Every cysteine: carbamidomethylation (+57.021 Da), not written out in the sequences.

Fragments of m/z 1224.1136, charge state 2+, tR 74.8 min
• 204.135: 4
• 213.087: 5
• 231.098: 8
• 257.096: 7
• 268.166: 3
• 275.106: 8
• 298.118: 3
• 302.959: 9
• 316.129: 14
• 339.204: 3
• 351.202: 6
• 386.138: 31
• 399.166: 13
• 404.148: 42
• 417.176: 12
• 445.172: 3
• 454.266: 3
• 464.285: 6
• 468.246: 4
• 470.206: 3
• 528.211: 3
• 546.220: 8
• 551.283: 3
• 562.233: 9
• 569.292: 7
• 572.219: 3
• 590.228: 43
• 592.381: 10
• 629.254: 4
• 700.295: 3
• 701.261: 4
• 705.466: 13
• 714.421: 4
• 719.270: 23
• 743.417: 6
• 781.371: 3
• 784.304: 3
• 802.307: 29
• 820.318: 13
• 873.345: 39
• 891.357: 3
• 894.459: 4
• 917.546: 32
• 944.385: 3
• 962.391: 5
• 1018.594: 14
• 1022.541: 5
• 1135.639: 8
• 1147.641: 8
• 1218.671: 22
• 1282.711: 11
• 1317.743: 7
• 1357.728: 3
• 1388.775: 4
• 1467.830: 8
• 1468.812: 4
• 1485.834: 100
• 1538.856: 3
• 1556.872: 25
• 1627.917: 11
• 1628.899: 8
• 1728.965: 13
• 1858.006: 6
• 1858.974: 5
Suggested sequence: (+42.01)-MTEWETAAPAVAETPDIKLFGK [near certain, 99%]
Mods: acetylation on the N-terminus
Theoretical neutral mass: 2446.2090 Da
Backbone bonds with an ion: 18 of 21
Source protein: Small ribosomal subunit protein uS7 (RPS5, P46782)
Order taken from the database: M1-T2, P15-D16, G21-K22
Annotation:
- 204.135: y2
- 351.202: y3
- 464.285: y4
- 592.381: y5
- 705.466: y6
- 917.546: y8
- 1018.594: y9
- 1147.641: y10
- 1218.671: y11
- 1317.743: y12
- 1388.775: y13
- 1485.834: y14
- 743.417: y14++
- 1556.872: y15
- 1627.917: y16
- 1728.965: y17
- 1858.006: y18
- 1022.541: y19++
- 275.106: b2
- 404.148: b3
- 590.228: b4
- 719.270: b5
- 820.318: b6
- 891.357: b7
- 962.391: b8
- 1467.830: y14-H2O
- 1468.812: y14-NH3
- 1538.856: y15-H2O
- 257.096: b2-H2O
- 386.138: b3-H2O
- 572.219: b4-H2O
- 701.261: b5-H2O
- 802.307: b6-H2O
- 873.345: b7-H2O
- 944.385: b8-H2O
- 562.233: a4
- 213.087: internal-PD
- 231.098: internal-TE
- 268.166: internal-PAV
- 298.118: internal-EW-H2O
- 316.129: internal-EW
- 339.204: internal-APAV
- 399.166: internal-TEW-H2O
- 417.176: internal-TEW
- 445.172: internal-EWE
- 454.266: internal-PDIK
- 468.246: internal-PAVAE
- 546.220: internal-TEWE
- 569.292: internal-PAVAET
- 714.421: internal-PDIKLF

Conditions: Species of origin: Homo sapiens. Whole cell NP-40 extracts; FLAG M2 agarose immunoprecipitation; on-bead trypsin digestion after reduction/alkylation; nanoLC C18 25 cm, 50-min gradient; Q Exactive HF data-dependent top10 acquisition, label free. The digesting enzyme was trypsin. Mass spectrometer: Q Exactive HF. Fragmentation method: HCD.